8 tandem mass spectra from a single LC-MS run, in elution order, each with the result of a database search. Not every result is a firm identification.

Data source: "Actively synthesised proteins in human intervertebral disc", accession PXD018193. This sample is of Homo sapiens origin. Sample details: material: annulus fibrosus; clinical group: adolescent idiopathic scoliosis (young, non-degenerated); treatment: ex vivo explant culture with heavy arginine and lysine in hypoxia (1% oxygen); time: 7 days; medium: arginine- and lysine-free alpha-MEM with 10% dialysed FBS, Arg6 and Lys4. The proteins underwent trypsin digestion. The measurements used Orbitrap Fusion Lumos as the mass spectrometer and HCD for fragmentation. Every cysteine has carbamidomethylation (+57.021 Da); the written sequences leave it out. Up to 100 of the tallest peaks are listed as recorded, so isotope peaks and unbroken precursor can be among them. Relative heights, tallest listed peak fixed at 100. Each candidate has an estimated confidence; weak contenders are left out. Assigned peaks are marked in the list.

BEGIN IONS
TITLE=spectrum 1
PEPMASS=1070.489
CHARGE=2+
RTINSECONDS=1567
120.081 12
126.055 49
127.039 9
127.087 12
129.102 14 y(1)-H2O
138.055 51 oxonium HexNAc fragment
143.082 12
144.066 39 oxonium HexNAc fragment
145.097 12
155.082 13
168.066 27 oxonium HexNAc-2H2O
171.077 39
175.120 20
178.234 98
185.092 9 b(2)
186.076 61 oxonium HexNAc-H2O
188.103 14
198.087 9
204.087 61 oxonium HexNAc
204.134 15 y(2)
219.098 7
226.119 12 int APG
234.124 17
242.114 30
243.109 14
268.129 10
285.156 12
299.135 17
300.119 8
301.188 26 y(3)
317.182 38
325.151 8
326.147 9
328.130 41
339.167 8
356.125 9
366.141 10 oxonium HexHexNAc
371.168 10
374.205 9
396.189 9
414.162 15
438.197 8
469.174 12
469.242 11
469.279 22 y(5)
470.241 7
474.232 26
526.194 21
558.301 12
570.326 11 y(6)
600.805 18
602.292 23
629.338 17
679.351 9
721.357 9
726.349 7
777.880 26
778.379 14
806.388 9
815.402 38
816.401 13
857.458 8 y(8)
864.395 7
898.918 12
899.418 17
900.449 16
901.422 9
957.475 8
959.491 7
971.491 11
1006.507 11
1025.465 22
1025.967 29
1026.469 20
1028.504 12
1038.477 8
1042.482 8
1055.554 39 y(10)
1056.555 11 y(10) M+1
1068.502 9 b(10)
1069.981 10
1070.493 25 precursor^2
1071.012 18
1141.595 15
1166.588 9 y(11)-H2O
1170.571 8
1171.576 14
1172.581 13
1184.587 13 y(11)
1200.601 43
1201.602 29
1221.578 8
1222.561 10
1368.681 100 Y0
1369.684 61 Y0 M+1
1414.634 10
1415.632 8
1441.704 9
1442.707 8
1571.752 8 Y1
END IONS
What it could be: {"SPEPTWTTPAPGK and O-linked sugar of composition HexNAc3Hex1 (+771.291 Da), position not fixed by the fragments": "90%"}

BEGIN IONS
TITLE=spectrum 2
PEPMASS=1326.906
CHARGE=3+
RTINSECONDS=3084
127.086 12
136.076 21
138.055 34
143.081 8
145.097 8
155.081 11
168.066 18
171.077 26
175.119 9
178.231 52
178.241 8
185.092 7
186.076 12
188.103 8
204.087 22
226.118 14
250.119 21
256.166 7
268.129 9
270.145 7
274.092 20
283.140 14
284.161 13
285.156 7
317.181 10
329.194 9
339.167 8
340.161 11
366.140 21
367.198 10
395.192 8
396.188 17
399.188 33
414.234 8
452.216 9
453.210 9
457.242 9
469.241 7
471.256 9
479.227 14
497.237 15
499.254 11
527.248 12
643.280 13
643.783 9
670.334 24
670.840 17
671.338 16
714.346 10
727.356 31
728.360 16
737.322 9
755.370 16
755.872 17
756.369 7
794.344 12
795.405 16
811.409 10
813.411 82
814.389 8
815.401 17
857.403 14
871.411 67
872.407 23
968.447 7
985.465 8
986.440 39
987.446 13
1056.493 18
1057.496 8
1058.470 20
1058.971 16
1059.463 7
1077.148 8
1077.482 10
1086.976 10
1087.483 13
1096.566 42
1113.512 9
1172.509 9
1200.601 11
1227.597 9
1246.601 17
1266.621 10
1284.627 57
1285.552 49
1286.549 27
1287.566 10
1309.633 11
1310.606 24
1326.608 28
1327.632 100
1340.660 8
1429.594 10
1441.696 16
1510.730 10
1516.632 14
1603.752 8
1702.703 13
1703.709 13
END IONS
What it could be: no reliable match

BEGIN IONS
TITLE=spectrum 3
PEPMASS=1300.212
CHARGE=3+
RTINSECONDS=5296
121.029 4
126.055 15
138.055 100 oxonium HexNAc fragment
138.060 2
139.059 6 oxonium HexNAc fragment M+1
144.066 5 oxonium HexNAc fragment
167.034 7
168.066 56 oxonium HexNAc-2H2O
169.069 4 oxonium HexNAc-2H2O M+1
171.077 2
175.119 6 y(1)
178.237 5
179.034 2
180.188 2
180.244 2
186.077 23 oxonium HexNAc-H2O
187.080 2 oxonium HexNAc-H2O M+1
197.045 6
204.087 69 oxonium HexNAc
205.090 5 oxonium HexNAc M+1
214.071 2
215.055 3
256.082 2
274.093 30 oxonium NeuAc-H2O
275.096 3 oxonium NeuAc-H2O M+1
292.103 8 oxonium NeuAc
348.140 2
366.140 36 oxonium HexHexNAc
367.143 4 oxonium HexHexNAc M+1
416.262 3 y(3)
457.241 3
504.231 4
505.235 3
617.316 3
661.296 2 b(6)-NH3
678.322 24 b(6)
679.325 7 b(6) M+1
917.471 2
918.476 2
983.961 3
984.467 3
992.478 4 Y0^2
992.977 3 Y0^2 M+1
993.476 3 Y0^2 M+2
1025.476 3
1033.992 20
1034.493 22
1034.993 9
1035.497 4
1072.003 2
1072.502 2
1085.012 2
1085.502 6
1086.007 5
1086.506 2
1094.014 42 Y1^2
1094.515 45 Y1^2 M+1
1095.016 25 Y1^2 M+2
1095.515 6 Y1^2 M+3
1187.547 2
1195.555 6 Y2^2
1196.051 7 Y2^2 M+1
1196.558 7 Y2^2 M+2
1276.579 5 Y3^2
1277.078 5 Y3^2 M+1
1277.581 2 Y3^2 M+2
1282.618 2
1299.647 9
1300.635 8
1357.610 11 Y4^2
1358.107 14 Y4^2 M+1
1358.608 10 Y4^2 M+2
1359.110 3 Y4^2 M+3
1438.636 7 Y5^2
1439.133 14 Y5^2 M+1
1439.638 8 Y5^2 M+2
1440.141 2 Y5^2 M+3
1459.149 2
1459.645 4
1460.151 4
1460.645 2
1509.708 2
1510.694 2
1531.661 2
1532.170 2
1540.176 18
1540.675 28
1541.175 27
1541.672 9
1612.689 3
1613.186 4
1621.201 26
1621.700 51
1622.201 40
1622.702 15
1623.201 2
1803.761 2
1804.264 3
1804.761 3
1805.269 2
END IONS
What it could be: {"RGTFTDCALAN(HexNAc4Hex5NeuAc1)MTEQIR as its M+1 isotope": "90%"}
Modified residues: an N-glycan of composition HexNAc4Hex5NeuAc1 on N11
Backbone bonds with an ion: 3 of 16
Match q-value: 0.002
Protein match: Collagen alpha-2(VI) chain (COL6A2, P12110)
Organism: Homo sapiens
Order taken from the database: R1-D6, C7-E14, Q15-I16

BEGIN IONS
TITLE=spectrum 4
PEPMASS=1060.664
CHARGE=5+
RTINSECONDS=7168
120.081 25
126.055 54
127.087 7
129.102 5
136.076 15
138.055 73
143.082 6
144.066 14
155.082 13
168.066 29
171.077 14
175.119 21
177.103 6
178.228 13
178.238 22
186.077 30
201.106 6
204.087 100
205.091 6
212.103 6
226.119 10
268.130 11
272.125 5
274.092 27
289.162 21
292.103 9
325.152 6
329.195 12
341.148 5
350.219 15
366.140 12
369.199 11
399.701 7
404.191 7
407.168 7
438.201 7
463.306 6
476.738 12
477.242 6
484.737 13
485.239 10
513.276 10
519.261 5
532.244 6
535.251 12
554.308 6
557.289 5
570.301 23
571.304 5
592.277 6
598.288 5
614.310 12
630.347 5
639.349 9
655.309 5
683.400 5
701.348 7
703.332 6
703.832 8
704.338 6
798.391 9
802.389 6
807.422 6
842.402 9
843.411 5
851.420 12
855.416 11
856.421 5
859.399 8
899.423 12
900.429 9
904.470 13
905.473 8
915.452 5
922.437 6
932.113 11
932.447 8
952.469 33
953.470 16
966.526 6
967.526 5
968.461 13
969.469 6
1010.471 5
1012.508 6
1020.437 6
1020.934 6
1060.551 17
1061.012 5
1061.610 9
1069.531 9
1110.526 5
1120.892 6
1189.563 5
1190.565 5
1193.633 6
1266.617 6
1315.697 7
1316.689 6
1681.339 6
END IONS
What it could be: unknown

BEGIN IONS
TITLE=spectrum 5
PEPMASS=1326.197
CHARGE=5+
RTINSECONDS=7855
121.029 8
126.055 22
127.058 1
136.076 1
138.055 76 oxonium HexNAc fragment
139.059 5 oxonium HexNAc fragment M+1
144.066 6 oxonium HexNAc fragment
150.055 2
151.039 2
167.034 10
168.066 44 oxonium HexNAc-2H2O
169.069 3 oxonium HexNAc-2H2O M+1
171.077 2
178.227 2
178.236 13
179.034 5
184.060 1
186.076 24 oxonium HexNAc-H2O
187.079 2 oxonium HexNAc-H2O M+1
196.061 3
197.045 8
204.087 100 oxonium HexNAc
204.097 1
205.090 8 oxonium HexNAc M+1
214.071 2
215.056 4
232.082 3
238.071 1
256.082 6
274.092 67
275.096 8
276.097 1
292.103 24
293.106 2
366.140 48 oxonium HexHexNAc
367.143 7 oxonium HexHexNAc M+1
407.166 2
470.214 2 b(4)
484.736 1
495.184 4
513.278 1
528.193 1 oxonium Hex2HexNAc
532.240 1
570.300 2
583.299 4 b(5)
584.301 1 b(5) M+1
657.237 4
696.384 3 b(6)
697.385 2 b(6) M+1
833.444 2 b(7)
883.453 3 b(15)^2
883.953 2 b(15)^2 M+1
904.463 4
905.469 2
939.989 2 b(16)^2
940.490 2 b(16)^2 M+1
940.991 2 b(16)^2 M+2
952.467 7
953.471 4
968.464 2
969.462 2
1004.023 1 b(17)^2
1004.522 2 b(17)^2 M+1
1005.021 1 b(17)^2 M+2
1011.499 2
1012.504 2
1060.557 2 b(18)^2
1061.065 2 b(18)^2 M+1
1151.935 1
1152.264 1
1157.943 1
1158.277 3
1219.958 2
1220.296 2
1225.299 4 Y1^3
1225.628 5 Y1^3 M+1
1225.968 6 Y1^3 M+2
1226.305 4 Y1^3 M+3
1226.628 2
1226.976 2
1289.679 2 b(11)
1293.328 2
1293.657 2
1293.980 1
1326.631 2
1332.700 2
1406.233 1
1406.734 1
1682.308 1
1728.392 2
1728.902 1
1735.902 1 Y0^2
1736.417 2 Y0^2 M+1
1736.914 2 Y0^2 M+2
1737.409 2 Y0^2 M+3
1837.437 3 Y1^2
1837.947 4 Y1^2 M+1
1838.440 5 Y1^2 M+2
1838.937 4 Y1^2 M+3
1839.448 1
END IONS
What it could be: {"GFQHLLHTLNQPNHQLQLTTGNGLFINESAK with an N-glycan of about 3156 Da, composition not settled": "90%"}

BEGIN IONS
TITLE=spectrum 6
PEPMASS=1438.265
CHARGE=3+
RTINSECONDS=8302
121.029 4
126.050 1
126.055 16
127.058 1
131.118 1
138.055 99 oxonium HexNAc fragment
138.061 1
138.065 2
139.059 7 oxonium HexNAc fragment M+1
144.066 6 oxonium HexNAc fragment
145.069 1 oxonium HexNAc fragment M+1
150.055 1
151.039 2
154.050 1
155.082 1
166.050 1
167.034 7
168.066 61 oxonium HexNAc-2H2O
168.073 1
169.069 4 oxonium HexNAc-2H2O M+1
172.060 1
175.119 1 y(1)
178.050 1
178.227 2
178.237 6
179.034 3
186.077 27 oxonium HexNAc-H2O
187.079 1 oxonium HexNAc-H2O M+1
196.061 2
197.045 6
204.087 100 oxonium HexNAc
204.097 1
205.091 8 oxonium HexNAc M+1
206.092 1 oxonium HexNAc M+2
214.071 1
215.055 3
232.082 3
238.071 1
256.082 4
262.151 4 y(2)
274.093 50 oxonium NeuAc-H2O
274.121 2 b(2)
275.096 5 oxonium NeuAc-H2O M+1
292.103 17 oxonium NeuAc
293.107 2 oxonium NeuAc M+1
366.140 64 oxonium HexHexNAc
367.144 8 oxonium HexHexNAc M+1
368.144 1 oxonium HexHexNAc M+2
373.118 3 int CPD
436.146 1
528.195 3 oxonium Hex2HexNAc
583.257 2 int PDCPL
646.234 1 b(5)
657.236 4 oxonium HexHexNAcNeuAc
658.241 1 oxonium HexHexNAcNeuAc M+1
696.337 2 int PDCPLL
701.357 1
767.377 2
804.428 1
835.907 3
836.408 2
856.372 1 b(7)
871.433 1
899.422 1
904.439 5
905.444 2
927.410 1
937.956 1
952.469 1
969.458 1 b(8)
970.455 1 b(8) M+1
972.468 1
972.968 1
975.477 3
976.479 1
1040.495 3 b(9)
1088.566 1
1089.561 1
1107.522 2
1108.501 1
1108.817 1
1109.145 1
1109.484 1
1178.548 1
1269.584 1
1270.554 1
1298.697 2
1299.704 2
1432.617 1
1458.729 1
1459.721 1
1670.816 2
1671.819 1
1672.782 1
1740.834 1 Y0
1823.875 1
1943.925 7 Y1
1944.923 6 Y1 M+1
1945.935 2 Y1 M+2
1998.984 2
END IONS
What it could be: {"LCPDCPLLAPLN(HexNAc5Hex6NeuAc2)DSR as its M+2 isotope": "90%"}
Modified residues: an N-glycan of composition HexNAc5Hex6NeuAc2 on N12
Backbone bonds with an ion: 7 of 14
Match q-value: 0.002
Protein match: Alpha-2-HS-glycoprotein (AHSG, P12763)
Organism: Bos taurus
Order taken from the database: L1-C2, P3-C5, P6-L7, P10-D13

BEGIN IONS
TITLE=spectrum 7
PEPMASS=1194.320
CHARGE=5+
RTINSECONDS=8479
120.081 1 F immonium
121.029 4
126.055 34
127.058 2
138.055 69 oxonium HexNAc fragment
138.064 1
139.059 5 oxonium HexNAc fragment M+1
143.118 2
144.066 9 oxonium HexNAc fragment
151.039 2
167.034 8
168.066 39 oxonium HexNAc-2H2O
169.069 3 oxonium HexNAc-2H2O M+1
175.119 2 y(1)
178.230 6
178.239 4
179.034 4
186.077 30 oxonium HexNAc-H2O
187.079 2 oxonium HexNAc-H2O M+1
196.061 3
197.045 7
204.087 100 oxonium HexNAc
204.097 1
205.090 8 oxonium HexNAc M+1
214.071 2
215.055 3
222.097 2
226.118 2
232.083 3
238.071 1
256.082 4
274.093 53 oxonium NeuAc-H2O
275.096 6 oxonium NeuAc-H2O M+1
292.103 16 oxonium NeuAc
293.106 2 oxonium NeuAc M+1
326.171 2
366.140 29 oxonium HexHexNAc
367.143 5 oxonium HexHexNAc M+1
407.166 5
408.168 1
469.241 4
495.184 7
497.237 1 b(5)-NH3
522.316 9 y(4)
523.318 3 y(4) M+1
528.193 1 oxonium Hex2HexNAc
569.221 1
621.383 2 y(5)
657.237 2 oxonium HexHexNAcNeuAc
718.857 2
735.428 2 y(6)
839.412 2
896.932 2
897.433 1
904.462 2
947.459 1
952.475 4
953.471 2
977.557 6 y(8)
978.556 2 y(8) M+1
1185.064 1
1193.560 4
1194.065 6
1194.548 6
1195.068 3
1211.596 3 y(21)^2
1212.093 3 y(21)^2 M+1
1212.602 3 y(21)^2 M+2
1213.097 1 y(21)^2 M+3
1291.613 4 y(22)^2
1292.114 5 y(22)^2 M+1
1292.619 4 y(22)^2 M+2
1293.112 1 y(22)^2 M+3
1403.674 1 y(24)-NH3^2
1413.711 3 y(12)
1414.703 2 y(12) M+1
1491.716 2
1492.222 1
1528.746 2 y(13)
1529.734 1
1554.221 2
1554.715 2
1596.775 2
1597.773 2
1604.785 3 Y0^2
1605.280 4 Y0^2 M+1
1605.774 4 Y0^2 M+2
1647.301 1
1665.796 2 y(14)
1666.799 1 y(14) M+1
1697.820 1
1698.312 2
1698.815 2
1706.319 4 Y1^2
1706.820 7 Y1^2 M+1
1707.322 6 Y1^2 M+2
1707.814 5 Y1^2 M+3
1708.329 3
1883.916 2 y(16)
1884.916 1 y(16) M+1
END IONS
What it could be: {"INGTQICPNDLVAFHDFSSDLENVPHLR, glycosylated (about 2758 Da of glycan, composition uncertain), taking the precursor as the M+1 isotope peak": "90%"}

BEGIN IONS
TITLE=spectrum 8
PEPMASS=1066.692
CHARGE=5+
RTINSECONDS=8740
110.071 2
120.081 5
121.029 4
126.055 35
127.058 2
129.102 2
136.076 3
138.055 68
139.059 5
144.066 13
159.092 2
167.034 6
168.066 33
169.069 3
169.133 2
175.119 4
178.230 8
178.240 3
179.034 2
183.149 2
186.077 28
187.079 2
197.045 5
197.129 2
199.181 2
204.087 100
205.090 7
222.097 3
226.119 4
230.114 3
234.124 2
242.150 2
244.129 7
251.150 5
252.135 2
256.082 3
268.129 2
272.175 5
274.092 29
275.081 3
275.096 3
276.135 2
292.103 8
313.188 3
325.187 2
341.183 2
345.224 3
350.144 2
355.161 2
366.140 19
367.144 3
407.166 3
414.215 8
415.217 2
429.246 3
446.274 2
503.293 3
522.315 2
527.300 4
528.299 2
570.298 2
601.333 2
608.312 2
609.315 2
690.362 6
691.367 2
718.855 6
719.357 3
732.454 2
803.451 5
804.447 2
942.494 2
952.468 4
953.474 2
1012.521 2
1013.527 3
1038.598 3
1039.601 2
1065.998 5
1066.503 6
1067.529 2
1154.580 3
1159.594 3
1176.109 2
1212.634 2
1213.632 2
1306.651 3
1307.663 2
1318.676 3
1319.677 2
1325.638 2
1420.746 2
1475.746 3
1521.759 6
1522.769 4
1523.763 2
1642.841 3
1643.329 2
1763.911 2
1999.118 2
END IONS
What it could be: unidentified